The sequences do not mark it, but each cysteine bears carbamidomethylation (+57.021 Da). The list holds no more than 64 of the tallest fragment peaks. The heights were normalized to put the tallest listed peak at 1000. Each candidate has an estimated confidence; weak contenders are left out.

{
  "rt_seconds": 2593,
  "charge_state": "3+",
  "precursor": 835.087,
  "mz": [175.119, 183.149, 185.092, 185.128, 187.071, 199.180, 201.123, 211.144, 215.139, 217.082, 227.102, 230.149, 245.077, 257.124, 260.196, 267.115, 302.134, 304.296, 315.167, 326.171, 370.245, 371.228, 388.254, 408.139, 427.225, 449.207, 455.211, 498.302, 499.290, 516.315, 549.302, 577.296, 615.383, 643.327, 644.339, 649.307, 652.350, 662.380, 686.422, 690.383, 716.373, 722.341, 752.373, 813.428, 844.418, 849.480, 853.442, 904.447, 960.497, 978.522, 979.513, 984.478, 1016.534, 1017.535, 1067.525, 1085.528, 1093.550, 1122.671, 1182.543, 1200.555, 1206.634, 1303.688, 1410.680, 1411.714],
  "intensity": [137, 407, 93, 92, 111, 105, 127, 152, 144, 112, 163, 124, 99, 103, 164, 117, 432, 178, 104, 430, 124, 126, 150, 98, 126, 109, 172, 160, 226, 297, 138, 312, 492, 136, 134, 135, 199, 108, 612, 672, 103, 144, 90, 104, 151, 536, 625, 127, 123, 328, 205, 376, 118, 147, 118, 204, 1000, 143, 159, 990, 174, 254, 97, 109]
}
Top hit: KGYEVIYMTDPIDEYAVQQLK
Match probability: 99%
Modified residues: none | Chemical formula: C114H175N25O36S | Theoretical neutral mass: 2502.2352 Da | Matched intensity: 72% | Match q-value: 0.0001 | Taxon: Toxoplasma gondii | Measured neutral mass: 2502.239 Da | Order taken from the database: K1-V5, L20-K21
Fragment annotation: y2 260.196; y3 388.254; y4 516.315; y5 615.383; y6 686.422; y7 849.480; y8 978.522; y9 1093.550; y10 1206.634; y11 1303.688; y11 2+ 652.350; b5 577.296; b6 690.383; b7 853.442; b7 2+ 427.225; b8 984.478; b9 1085.528; b10 1200.555; b11 2+ 649.307; b12 1410.680; y3-H2O 370.245; y3-NH3 371.228; y4-H2O 498.302; y4-NH3 499.290; b9-H2O 1067.525; b10-H2O 1182.543; a5 549.302; int. PI-CO 183.149; int. PI 211.144; int. TD 217.082; int. DE 245.077; int. QQ 257.124; int. DPI 326.171; int. DEY 408.139; int. PIDE 455.211

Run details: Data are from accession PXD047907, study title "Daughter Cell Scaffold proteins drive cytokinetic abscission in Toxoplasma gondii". Sample organism: Toxoplasma gondii GT1. The enzyme used for digestion was trypsin. Run on Q Exactive.